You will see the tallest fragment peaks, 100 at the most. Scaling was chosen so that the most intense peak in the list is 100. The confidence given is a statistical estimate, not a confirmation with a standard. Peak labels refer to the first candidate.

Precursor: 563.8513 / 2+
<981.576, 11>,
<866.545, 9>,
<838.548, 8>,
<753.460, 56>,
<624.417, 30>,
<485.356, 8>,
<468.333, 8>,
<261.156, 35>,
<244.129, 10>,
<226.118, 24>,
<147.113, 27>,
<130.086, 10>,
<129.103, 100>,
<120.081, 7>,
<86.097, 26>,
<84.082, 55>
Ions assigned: 147.11 y1 +K; 261.16 y2 +N; 624.42 b5; 753.46 b6 +E; 866.55 b7 +L; 129.10 y1-H2O; 130.09 y1-NH3; 244.13 y2-NH3; 838.55 a7; 84.08 immonium K-NH3; 86.10 immonium L/I
Hits:
#1 (fo)-RVVLKELNK, probability 55%
#2 RVVLK(fo)ELNK, probability 35%
The site of the modification is ambiguous.
From protein: Cyclic di-AMP receptor B (darB, O31698); Observed mass: 1125.688 Da

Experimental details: The sample was sourced from Bacillus subtilis subsp. subtilis str. 168. Sample details: strain: 168; material: affinity pull-down eluate; extract: SDS-PAGE gel band, in-gel trypsin digest. For digestion, trypsin was used. How were the ions fragmented? By HCD.